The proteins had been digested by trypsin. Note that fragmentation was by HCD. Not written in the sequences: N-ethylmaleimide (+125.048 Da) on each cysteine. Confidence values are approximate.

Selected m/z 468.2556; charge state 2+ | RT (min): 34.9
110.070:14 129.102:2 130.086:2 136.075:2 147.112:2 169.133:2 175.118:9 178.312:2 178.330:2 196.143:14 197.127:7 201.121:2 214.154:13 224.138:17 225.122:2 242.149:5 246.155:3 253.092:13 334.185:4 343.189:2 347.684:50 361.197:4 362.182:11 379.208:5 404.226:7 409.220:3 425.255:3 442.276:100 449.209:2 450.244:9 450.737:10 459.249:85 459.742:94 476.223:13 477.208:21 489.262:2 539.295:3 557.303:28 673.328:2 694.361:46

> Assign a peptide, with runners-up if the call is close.
QLHDPVAR, 0.99

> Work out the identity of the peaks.
y1+ (175.118), y2+ (246.155), y4+ (442.276), y5+ (557.303), y6+ (694.361), y6++ (347.684), y7++ (404.226), b2+ (242.149), b3+ (379.208), y5-H2O+ (539.295), b2-H2O+ (224.138), b2-NH3+ (225.122), b3-H2O+ (361.197), b3-NH3+ (362.182), b4-H2O+ (476.223), b4-NH3+ (477.208), b6-NH3+ (673.328), a2+ (214.154), parent-H2O++ (459.249), parent-NH3++ (459.742), internal PV-CO (169.133), internal PV (197.127), internal HD (253.092), immonium H (110.070)